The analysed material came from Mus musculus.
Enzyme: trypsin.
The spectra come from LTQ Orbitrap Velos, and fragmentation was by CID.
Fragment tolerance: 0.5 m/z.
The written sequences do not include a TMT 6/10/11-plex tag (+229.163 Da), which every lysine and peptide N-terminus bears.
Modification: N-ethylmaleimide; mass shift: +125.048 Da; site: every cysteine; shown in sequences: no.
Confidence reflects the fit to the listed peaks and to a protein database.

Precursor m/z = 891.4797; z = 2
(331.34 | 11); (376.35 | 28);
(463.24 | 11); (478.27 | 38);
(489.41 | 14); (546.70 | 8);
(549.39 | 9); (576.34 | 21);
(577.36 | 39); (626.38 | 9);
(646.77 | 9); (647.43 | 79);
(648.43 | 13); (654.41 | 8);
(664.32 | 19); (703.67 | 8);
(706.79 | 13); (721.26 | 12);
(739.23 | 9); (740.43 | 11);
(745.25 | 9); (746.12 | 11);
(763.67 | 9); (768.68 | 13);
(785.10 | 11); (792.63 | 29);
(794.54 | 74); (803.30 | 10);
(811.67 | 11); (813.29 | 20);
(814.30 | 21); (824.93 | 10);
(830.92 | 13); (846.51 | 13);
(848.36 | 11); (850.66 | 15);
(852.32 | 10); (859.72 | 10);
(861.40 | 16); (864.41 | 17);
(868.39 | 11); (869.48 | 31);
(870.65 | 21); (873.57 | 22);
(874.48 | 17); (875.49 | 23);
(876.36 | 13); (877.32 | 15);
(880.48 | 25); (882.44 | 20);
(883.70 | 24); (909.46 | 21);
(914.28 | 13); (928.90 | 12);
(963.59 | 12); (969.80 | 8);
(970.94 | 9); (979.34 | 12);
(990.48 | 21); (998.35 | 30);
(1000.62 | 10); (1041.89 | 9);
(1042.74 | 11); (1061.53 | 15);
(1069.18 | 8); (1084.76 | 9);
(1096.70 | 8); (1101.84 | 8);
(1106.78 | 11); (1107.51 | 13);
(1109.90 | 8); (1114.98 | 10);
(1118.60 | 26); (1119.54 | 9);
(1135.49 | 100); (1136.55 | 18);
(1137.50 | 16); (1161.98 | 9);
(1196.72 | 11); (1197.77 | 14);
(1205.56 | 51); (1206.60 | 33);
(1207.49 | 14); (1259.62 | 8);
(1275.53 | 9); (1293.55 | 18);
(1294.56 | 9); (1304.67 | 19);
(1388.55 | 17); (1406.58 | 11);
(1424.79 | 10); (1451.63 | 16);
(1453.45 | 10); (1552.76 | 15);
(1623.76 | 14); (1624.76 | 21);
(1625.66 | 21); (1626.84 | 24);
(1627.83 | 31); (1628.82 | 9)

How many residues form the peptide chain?
It contains 12 residues.

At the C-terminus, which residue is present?
K, lysine.

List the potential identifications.
TFVSGACDASIK
Confidence: 0.99
Other contenders: none found

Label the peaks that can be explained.
331.34: b1; 376.35: y1; 478.27: b2; 489.41: y2; 549.39: a3; 576.34: y3; 577.36: b3; 647.43: y4; 648.43: y4 M+1; 664.32: b4; 882.44: precursor-H2O(2+); 990.48: y6; 1061.53: y7; 1118.60: y8; 1119.54: y8 M+1; 1135.49: b8; 1136.55: b8 M+1; 1205.56: y9; 1275.53: b10-H2O; 1293.55: b10; 1294.56: b10 M+1; 1304.67: y10; 1406.58: b11; 1451.63: y11

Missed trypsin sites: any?
Missed sites: 0.

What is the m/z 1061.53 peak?
The signal at m/z 1061.53 corresponds to y7, namely the last 7 residues (ACDASIK), charge 1+.

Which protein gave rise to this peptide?
Guanine nucleotide-binding protein G(I)/G(S)/G(T) subunit beta-2 (Gnb2, P62880), residues 198 to 209.

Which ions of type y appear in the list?
y1, y2, y3, y4, y6, y7, y8, y9, y10 and y11.